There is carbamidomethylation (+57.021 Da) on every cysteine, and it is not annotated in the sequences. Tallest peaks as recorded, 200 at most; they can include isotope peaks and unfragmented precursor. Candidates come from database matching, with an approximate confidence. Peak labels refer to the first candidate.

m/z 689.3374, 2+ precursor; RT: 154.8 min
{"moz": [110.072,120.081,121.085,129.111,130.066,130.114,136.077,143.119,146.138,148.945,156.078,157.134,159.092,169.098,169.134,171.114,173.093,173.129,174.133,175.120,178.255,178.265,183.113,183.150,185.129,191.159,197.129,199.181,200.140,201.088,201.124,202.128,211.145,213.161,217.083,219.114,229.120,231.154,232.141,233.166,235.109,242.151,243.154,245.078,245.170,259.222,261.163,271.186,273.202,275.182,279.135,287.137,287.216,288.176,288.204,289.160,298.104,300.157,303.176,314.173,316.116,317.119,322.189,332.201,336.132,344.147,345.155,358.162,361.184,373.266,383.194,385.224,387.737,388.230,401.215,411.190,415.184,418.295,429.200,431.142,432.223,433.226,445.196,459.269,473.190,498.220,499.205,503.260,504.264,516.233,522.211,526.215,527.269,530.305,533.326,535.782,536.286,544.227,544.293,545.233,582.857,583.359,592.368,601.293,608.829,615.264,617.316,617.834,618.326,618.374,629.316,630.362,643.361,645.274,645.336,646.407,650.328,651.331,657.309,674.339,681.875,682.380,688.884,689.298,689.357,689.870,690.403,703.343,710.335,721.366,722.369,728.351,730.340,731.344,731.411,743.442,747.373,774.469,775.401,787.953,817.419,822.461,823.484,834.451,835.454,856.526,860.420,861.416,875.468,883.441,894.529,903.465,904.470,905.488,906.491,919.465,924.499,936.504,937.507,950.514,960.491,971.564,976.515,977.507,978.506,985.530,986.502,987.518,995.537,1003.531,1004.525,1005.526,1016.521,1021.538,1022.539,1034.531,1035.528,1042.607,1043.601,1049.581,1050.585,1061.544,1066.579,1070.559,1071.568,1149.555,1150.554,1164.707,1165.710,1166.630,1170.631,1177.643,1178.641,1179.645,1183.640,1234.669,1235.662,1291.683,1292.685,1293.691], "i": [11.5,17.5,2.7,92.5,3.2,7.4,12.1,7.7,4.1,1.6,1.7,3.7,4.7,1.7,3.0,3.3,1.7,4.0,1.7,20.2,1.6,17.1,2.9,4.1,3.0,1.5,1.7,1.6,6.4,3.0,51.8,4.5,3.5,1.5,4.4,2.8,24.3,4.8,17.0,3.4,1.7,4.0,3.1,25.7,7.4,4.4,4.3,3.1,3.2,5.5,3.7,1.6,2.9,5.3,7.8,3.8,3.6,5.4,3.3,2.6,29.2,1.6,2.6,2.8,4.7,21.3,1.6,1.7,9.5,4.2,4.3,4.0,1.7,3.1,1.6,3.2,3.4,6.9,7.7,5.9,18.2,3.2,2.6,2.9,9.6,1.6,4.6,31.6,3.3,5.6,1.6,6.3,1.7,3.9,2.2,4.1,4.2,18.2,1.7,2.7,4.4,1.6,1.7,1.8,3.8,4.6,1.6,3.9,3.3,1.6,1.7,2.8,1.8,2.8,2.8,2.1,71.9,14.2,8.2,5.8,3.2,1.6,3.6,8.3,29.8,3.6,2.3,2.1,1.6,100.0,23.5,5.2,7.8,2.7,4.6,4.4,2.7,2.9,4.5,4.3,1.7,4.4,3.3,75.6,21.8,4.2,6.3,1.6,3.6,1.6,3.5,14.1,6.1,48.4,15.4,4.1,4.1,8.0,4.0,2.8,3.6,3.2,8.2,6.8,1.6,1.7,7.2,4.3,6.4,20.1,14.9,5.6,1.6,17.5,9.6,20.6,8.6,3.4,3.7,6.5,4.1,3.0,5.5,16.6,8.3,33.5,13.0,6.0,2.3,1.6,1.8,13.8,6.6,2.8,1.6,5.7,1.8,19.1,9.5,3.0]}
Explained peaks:
175.12 y1 +R
232.14 y2 +G
361.18 y3 +E
432.22 y4 +A
503.26 y5 +A
650.33 y6 +F
721.37 y7 +A
834.45 y8 +L
905.49 y9 +A
1034.53 y10 +E
1149.56 y11 +D
229.12 b2 +DL
344.15 b3 +D
473.19 b4 +E
544.23 b5 +A
657.31 b6 +L
728.35 b7 +A
817.42 y8-NH3
1016.52 y10-H2O
526.22 b5-H2O
710.34 b7-H2O
201.12 a2
445.20 a4
516.23 a5
629.32 a6
157.13 AL-CO internal
173.09 EA-CO internal
185.13 AL internal
201.09 EA internal
217.08 DE-CO internal
219.11 AF internal
245.08 DE internal
298.10 DEA-H2O internal
314.17 EAL internal
316.12 DEA internal
332.20 LAF internal
358.16 LDE internal
429.20 LDEA internal
120.08 Imm-F
121.09 Imm-F M+1
202.13 a2 M+1
317.12 DEA internal M+1
433.23 y4 M+1
504.26 y5 M+1
545.23 b5 M+1
651.33 y6 M+1
722.37 y7 M+1
835.45 y8 M+1
906.49 y9 M+1
1035.53 y10 M+1
1150.55 y11 M+1
Candidate: DLDEALAFAAEGR [near certain]
PTMs: none; Calculated mass: 1376.6572 Da; Mass error: +2.2 ppm; Explained intensity: 51%; Backbone bonds with an ion: 11 of 12; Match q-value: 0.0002

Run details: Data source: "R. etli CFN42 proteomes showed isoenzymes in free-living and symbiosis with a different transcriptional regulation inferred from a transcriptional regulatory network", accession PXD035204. The sample originates from Rhizobium etli CFN 42. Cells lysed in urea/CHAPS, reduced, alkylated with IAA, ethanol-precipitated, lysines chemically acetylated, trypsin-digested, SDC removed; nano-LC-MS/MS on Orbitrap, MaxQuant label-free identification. Sample details: strain: CFN42; material: bacteroids from root nodules; setting: symbiosis with Phaseolus vulgaris; time: 18 days post-inoculation. Proteins were subjected to digestion with trypsin. Instrument = LTQ; fragmentation = HCD.